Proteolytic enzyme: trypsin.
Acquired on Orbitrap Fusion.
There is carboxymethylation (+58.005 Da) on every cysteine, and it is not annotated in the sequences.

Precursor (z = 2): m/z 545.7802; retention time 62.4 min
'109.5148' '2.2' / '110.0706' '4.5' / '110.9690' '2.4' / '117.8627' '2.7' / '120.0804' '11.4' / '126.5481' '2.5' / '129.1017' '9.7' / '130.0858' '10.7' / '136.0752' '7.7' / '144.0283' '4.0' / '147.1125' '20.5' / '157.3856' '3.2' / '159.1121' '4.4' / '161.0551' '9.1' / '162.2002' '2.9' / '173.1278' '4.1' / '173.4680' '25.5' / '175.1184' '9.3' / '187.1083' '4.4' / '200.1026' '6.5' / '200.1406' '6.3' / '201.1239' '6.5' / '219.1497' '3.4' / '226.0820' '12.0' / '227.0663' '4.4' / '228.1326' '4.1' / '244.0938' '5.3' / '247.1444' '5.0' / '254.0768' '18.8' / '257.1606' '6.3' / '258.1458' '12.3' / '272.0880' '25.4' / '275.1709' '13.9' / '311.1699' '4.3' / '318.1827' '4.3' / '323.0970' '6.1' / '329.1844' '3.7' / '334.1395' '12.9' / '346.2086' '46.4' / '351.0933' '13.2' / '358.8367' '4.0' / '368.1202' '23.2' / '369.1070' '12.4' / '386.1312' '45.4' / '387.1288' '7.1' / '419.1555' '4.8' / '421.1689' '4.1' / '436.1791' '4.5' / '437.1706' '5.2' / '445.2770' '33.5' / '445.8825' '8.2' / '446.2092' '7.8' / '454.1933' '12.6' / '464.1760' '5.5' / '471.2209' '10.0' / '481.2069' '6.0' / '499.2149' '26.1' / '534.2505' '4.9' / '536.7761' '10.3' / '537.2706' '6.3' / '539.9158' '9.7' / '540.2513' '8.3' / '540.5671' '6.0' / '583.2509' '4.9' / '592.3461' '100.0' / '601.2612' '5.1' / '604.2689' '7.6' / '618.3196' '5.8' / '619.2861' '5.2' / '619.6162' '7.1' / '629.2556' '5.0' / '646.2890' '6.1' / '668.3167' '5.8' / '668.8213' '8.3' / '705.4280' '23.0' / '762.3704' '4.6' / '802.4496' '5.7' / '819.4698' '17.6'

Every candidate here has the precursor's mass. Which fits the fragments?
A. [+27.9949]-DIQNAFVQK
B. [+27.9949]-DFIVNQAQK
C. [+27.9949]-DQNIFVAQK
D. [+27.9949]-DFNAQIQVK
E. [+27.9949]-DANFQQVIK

Candidate C, [+27.9949]-DQNIFVAQK.

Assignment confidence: 0.85
Labelled peaks:
immonium F 120.0804
y1-H2O 129.1017
y1-NH3 130.0858
b1 144.0283
y1 147.1125
int(AQ) 200.1026
int(NI-CO) 200.1406
int(FV-CO) 219.1497
int(NI) 228.1326
a2 244.0938
int(FV) 247.1444
b2-H2O 254.0768
y2-H2O 257.1606
y2-NH3 258.1458
b2 272.0880
y2 275.1709
int(FVA) 318.1827
y3-NH3 329.1844
y3 346.2086
b3-H2O 368.1202
b3-NH3 369.1070
b3 386.1312
y4 445.2770
a4 471.2209
b4-H2O 481.2069
b4 499.2149
precursor-H2O 2+ 536.7761
precursor-NH3 2+ 537.2706
y5 592.3461
b5-NH3 629.2556
b5 646.2890
y6 705.4280
y7-NH3 802.4496
y7 819.4698